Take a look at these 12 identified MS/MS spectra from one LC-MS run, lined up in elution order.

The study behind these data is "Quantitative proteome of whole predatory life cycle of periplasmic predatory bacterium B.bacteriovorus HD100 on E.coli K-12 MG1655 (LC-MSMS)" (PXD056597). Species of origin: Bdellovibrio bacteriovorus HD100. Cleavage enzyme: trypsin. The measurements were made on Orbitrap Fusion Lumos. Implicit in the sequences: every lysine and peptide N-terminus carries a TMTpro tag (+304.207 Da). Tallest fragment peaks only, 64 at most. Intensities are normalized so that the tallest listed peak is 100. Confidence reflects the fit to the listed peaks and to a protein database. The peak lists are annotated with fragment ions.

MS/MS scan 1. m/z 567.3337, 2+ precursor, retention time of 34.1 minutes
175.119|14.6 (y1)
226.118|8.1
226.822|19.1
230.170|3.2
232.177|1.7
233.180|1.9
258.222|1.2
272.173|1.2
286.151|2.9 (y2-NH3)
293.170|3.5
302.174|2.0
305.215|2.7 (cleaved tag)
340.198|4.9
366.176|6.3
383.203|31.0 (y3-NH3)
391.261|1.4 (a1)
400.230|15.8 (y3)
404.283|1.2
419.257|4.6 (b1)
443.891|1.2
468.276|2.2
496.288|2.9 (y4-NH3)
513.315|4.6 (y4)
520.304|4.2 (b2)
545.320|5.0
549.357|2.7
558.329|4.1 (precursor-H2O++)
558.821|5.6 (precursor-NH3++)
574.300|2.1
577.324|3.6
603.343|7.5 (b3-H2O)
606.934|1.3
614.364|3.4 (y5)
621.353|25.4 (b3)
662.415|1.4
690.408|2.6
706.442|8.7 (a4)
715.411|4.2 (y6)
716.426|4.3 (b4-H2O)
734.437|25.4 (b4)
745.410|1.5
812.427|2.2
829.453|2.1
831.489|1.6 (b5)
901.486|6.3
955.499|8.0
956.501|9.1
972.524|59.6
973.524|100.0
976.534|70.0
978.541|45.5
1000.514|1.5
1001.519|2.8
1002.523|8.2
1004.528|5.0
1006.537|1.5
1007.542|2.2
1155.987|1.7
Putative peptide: NTTLPQR
Posterior probability: 99%

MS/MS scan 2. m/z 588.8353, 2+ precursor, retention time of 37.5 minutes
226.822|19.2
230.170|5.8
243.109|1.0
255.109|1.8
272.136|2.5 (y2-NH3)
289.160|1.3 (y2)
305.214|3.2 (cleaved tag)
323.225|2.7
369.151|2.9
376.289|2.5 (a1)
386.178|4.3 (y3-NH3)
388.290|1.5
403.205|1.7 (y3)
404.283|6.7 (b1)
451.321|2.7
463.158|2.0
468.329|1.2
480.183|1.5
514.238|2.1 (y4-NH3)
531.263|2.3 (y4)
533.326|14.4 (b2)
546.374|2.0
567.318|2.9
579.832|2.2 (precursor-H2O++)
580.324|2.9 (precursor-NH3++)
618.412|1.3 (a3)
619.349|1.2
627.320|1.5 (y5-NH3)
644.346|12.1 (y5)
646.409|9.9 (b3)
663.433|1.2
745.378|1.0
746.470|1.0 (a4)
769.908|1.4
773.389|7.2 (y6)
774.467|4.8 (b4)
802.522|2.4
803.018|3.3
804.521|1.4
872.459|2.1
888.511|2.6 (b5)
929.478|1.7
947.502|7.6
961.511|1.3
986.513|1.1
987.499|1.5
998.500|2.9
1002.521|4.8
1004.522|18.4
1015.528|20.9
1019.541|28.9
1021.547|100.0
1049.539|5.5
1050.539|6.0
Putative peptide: VEIQNNR
Posterior probability: 99%

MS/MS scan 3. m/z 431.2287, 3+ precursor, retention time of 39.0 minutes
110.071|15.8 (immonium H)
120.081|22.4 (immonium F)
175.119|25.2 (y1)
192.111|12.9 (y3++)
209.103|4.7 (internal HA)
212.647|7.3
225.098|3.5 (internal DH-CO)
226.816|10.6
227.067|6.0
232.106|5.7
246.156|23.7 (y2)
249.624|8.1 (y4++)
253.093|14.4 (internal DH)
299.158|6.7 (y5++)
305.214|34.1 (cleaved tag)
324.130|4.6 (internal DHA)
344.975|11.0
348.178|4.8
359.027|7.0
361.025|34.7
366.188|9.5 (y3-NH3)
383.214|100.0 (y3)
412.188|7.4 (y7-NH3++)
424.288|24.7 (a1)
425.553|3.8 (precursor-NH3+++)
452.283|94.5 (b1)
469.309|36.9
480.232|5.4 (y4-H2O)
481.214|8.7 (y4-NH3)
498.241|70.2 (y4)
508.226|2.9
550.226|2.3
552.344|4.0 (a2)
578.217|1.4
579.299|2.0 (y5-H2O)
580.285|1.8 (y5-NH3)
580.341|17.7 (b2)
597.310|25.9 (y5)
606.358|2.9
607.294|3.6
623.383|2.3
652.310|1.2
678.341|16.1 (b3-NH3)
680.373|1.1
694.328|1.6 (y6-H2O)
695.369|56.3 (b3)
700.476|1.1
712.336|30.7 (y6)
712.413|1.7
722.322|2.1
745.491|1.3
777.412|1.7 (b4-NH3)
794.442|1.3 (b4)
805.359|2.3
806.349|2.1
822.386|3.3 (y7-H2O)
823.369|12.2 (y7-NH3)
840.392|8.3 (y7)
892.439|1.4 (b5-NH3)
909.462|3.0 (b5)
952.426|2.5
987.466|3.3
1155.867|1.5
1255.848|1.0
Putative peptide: FQDVDHAR
Posterior probability: 99%

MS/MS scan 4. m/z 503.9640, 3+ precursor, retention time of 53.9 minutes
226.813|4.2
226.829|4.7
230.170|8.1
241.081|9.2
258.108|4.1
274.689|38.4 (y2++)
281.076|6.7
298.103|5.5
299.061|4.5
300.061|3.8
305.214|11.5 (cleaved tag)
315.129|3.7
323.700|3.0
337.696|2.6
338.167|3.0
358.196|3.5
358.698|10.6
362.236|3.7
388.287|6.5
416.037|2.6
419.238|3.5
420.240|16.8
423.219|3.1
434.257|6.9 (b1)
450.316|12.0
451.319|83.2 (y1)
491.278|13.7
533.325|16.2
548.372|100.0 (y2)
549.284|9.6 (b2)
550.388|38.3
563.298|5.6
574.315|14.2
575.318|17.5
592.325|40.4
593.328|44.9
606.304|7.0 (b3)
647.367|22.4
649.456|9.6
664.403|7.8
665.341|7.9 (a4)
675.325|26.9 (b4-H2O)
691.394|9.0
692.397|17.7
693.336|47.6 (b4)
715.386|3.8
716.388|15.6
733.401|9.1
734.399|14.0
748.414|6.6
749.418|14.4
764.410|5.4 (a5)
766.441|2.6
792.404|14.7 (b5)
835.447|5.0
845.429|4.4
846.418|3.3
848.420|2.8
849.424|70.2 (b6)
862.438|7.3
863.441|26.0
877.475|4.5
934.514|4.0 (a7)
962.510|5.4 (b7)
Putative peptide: EDGSVGIPK
Posterior probability: 99%

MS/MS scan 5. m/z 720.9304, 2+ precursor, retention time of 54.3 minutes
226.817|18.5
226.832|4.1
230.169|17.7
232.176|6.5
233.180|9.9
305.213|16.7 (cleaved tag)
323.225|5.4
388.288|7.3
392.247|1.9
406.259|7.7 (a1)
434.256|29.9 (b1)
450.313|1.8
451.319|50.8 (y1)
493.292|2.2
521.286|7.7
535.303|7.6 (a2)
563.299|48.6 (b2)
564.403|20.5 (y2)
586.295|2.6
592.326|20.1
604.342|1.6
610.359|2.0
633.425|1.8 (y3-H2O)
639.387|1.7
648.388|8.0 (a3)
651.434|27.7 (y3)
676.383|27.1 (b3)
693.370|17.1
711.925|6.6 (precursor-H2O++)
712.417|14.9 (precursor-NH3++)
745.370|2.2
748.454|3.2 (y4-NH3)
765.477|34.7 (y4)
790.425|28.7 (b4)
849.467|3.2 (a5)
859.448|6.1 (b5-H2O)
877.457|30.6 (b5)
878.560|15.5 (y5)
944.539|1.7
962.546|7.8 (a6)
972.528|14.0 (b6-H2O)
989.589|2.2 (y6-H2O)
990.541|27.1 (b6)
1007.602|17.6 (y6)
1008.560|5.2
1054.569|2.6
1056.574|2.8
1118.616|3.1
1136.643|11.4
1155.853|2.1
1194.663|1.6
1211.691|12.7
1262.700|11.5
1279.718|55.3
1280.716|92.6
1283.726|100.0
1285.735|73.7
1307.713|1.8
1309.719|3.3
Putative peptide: EEINSLK
Posterior probability: 95%

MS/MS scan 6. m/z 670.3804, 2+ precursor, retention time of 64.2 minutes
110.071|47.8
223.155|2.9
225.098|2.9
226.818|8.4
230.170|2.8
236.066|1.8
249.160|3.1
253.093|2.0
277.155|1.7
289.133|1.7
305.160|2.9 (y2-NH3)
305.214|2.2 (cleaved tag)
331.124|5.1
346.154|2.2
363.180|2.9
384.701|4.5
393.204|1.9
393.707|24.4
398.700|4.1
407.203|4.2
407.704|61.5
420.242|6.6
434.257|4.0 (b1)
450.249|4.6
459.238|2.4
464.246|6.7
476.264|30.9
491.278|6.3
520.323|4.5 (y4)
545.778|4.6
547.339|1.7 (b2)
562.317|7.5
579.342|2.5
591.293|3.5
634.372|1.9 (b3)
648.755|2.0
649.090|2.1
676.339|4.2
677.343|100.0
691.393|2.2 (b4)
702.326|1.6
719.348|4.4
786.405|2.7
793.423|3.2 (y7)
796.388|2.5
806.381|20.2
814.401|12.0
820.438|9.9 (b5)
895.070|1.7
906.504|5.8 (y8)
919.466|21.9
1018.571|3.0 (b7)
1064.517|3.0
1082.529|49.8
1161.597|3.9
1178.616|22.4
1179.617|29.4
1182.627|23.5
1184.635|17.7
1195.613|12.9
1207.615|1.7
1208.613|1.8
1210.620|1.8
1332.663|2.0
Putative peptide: ELSGEVVFR
Posterior probability: 90%
Likely also present: DAADHIYLSQDLGMR [z=3] - 363.180 y3, 476.264 y4, 491.278 b2, 562.317 b3, 591.293 y5, 677.343 b4, 719.348 y6, 806.381 y7, 814.401 b5, 919.466 y8, 1082.529 y9, 1195.613 y10, 1332.663 y11

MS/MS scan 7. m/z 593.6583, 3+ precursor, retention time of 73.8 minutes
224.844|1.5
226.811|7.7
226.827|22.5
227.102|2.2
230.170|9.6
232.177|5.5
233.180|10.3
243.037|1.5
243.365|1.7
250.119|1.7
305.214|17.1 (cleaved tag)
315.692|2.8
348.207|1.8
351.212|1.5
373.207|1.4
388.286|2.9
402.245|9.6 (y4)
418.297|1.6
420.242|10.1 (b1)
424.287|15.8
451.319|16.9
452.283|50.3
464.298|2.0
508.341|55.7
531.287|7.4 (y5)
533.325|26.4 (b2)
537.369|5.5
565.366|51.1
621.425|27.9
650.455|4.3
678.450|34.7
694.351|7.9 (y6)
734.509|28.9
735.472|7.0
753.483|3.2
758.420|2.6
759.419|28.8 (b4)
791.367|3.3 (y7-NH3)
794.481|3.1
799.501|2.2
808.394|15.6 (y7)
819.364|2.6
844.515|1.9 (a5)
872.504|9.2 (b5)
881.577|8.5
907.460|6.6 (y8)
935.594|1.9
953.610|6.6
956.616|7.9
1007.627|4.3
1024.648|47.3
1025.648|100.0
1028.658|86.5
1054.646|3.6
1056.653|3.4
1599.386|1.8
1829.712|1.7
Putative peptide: DIPELVNYEGVAR
Posterior probability: 99%

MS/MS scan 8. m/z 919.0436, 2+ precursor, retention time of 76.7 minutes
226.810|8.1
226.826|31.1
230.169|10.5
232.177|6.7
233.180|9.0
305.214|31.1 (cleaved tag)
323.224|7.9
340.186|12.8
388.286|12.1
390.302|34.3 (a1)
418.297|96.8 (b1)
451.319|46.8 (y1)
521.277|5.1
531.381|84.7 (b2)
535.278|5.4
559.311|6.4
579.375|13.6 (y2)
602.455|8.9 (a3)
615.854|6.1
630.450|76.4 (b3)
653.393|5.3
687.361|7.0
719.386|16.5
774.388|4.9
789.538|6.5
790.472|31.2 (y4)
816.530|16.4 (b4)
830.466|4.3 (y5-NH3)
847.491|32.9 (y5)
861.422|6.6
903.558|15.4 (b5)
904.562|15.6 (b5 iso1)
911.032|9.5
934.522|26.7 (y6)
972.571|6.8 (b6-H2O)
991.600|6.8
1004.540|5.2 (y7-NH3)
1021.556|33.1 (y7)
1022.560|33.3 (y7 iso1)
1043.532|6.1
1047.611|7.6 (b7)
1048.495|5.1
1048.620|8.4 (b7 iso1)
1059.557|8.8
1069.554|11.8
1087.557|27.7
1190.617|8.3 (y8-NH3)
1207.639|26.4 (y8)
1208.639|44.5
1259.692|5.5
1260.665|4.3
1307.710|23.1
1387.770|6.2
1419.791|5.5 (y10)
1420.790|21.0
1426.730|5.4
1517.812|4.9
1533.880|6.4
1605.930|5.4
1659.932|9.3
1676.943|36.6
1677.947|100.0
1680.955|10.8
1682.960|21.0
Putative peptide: ILVWSSGPNQK
Posterior probability: 99%

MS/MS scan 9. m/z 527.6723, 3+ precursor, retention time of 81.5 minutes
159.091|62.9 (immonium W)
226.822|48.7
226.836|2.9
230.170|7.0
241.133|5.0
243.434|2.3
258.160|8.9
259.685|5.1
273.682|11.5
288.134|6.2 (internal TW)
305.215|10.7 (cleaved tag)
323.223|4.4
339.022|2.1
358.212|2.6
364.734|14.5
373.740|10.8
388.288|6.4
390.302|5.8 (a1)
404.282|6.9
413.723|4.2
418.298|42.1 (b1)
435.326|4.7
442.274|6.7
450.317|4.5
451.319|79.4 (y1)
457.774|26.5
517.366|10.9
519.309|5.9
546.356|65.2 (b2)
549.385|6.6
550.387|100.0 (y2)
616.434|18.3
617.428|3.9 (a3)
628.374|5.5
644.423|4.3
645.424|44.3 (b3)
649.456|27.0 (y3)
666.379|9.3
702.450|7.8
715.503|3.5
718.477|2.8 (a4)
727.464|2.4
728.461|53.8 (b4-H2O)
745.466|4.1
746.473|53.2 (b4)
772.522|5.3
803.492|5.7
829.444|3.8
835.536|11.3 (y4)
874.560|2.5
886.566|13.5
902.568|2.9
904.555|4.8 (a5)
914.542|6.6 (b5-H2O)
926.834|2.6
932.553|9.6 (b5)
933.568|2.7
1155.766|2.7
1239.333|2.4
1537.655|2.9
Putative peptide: IQVTWVVK
Posterior probability: 99%

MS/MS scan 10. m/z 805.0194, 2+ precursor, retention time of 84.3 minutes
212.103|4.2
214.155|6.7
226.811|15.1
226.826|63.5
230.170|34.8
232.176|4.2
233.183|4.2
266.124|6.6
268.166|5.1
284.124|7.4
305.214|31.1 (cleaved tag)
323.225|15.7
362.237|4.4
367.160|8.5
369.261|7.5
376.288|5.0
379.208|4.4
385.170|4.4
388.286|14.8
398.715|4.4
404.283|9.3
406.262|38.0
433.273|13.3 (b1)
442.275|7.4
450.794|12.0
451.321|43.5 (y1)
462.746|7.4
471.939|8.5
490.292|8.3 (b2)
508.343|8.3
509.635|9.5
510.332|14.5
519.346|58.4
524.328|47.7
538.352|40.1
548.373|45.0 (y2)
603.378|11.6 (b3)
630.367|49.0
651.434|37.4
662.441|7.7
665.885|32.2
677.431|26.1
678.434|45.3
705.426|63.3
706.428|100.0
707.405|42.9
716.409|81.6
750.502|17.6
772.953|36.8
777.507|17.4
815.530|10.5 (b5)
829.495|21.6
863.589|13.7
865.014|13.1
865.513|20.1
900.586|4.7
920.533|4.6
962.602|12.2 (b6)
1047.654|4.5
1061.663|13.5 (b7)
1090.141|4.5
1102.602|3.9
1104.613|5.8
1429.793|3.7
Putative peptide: QGLVLFVPK
Posterior probability: 90%

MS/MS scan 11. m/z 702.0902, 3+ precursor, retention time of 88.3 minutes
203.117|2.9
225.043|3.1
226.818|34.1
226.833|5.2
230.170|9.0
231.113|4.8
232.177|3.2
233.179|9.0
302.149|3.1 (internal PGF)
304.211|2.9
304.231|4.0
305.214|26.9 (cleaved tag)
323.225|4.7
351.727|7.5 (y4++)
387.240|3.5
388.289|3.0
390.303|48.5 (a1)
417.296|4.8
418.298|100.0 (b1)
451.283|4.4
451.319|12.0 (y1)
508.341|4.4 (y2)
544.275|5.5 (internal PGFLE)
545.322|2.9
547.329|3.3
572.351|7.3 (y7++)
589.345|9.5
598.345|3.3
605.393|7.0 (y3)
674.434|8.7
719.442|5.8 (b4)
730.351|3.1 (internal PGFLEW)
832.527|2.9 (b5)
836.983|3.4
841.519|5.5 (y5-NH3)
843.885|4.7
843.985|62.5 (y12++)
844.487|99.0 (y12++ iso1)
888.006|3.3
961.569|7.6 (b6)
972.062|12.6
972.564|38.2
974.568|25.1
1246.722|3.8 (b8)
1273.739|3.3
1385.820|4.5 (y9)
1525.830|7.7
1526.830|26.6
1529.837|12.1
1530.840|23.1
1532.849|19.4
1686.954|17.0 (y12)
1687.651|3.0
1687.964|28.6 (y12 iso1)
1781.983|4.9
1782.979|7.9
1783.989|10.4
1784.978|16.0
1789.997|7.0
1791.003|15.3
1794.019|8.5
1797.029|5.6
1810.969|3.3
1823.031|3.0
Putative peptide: IPGFLEWVRPPGK
Posterior probability: 99%

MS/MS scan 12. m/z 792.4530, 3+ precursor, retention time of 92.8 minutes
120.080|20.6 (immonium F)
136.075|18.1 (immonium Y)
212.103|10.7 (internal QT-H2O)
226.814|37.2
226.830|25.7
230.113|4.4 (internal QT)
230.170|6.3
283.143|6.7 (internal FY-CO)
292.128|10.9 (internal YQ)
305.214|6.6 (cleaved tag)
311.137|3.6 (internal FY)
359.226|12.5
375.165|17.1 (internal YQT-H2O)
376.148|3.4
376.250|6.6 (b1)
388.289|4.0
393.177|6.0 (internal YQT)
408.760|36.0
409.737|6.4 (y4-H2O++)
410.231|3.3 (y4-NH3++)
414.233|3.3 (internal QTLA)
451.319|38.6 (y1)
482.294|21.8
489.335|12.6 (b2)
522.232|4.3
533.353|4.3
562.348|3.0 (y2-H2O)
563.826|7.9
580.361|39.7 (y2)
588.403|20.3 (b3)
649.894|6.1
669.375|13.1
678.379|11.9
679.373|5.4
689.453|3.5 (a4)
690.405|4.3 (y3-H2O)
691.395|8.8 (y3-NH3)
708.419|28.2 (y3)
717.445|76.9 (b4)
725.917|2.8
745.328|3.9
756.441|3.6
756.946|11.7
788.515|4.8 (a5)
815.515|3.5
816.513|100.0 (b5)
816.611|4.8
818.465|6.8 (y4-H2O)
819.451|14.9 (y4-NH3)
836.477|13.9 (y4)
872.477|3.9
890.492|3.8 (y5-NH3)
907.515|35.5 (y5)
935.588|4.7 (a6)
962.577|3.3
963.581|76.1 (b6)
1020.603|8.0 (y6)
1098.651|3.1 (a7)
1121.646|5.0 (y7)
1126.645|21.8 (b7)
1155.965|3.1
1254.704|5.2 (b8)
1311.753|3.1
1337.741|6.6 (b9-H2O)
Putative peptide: ALVEVFYQTLAQQEK
Posterior probability: 99%